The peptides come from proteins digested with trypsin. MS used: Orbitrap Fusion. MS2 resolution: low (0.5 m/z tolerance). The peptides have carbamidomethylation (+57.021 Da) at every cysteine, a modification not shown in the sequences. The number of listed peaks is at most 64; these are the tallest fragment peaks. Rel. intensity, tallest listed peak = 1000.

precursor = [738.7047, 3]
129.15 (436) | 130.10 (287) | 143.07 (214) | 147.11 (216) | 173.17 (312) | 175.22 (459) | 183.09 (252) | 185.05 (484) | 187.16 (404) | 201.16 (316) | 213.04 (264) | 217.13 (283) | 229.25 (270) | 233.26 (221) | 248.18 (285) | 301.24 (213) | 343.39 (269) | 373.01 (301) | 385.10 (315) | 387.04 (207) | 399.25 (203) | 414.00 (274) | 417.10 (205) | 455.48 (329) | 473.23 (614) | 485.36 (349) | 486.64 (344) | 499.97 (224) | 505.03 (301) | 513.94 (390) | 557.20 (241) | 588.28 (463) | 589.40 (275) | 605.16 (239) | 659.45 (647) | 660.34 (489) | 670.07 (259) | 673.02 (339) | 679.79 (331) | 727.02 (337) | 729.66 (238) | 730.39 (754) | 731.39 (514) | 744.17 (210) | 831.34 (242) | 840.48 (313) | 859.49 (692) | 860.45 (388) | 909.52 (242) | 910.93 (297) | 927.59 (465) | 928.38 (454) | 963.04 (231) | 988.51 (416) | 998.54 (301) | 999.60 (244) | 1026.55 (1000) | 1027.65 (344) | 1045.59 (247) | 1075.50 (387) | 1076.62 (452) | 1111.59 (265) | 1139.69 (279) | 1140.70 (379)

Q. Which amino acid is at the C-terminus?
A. Arginine, i.e. R.

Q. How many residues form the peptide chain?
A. Its length is 21 residues.

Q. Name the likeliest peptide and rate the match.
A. LAEARPSDSVLSEEAADNLAR
P(correct): 0.99

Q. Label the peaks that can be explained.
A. y1 (175.22); b2 (185.05); y2-17 (229.25); b4 (385.10); y4 (473.23); b10(2+) (513.94); y5 (588.28); y6 (659.45); y7 (730.39); b8 (840.48); y8 (859.49); y8 M+1 (860.45); b9-18 (909.52); b9 (927.59); y9 (988.51); b10 (1026.55); b10 M+1 (1027.65); y10 (1075.50); b11 (1139.69)

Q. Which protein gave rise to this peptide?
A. 3'(2'),5-bisphosphonucleoside 3'(2')-phosphohydrolase (cysQ, I7FGK6), residues 51 to 71.

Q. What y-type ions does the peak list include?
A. y1, y4, y5, y6, y7, y8, y9 and y10.

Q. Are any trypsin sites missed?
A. Zero.

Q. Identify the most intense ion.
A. m/z 1026.55 is labelled b10, which refers to the first 10 residues (LAEARPSDSV), charge 1+.